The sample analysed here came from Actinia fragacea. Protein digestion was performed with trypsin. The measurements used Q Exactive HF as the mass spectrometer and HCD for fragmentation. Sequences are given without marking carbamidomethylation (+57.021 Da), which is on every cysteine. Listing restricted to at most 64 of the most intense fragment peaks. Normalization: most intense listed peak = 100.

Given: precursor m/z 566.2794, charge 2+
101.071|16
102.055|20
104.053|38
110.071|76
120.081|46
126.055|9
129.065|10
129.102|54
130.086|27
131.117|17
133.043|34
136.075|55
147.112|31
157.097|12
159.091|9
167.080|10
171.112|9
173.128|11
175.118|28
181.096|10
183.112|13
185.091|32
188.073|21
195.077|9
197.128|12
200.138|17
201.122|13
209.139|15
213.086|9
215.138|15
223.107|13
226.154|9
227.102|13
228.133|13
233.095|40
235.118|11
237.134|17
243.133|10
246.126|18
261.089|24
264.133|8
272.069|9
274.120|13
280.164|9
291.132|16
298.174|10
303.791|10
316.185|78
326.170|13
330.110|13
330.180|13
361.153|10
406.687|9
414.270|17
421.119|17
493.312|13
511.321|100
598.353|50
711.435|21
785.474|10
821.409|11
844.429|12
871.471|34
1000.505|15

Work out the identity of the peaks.
| m/z | ion |
|---|---|
| 102.055 | E immonium |
| 104.053 | M immonium |
| 129.102 | y1-H2O |
| 130.086 | y1-NH3 |
| 133.043 | C(cam) immonium |
| 147.112 | y1 |
| 233.095 | a2 |
| 261.089 | b2 |
| 280.164 | int. LSP-H2O |
| 298.174 | int. LSP |
| 361.153 | int. CLS |
| 414.270 | y4 |
| 421.119 | b3 |
| 511.321 | y5 |
| 598.353 | y6 |
| 711.435 | y7 |
| 871.471 | y8 |
| 1000.505 | y9 |

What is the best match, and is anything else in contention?
MECLSPPGIK 99%

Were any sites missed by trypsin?
No.